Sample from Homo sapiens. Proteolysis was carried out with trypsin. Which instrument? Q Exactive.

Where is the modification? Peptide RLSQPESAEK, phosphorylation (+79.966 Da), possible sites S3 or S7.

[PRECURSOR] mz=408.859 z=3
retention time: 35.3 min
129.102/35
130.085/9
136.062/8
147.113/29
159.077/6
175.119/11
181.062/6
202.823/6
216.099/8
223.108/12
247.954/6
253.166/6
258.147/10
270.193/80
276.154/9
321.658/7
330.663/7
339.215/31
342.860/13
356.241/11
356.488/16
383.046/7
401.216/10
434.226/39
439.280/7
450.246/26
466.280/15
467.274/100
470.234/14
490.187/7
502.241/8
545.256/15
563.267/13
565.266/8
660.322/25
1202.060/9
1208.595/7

The ion evidence from y4 at 434.226, y5 at 563.267 and y6 at 660.322 matches a modified S3 and not a modification on S7. The peptide is RLS[Phospho]QPESAEK; the site is S3.

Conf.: almost certain, 99%
Annotation:
* 147.113 = y1
* 276.154 = y2
* 434.226 = y4
* 563.267 = y5
* 660.322 = y6
* 330.663 = y6^2
* 270.193 = b2
* 129.102 = y1-18
* 130.085 = y1-17
* 258.147 = y2-18
* 545.256 = y5-18
* 321.658 = y6-18^2
* 253.166 = b2-17
* 339.215 = b3-98
* 467.274 = b4-98
* 159.077 = int SA